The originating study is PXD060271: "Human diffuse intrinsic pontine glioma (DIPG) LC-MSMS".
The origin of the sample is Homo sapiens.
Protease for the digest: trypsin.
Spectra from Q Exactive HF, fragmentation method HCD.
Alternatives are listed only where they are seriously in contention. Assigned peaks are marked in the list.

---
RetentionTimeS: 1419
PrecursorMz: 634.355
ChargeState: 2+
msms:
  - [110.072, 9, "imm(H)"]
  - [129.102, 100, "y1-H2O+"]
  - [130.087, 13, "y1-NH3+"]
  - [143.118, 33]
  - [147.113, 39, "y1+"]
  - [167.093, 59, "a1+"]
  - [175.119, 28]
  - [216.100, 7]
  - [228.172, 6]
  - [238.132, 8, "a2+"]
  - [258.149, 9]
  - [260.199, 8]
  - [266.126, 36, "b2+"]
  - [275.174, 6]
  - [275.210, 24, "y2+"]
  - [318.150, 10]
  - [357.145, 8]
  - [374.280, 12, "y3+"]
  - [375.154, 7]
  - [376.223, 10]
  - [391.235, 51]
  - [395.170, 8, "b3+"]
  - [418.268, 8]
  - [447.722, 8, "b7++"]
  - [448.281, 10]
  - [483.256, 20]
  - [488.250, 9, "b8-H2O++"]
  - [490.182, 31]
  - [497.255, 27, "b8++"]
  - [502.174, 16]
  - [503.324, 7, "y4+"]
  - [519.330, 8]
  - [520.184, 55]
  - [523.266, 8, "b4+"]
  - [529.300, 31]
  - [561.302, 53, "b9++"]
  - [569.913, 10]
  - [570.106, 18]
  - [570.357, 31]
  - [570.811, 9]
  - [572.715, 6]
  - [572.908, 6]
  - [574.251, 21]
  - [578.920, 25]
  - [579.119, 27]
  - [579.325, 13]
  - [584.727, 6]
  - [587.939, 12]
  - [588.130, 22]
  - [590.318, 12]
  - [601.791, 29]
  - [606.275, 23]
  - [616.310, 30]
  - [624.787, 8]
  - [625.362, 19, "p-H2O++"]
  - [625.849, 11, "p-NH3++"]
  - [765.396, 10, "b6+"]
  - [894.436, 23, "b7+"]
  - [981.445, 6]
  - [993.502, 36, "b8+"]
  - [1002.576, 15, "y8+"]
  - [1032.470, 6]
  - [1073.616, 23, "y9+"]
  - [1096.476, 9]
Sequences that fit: {"H(+57.02)AEKIEEVKK": 0.80, "(+57.02)-HAEKIEEVKK": 0.10}
Species: Homo sapiens | Observed mass: 1266.695 Da